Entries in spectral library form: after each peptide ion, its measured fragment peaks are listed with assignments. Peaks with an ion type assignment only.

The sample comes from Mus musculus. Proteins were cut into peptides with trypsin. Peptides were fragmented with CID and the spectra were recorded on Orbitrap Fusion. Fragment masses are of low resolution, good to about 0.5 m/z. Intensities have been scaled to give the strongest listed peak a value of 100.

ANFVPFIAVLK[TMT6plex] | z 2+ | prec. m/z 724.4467
1016.8 <100> [y7]; 489.4 <29> [y2]; 333.2 <22> [b3]; 432.2 <21> [b4]; 376.4 <19> [y1]; 1072.7 <19> [b10];
659.4 <18> [b6-NH3]; 404.2 <15> [a4]; 715.5 <13> [precursor-H2O²⁺]; 959.6 <12> [b9]; 789.6 <9> [b7]; 772.6 <8> [y5];
860.5 <5> [b8]; 1017.7 <4> [y7 iso1]; 508.9 <3> [y7²⁺]; 1073.6 <3> [b10 iso1]; 415.4 <3> [b4-NH3]; 490.3 <2> [y2 iso1];
676.3 <2> [b6]
Confidence: confident

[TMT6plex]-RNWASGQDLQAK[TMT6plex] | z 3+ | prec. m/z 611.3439
573.0 <100> [b8²⁺]; 688.6 <28> [y4]; 693.4 <19> [b10²⁺]; 605.6 <18> [precursor-H2O³⁺]; 447.4 <18> [y2]; 629.4 <14> [b9²⁺];
575.4 <13> [y3]; 376.4 <8> [y1]; 515.3 <7> [b7²⁺]; 729.1 <6> [b11²⁺]; 803.7 <4> [y5]; 740.4 <3> [b4-NH3];
757.5 <3> [b4]; 379.5 <3> [b4²⁺]; 689.7 <2> [y4 iso1]; 448.4 <2> [y2 iso1]
Confidence: confident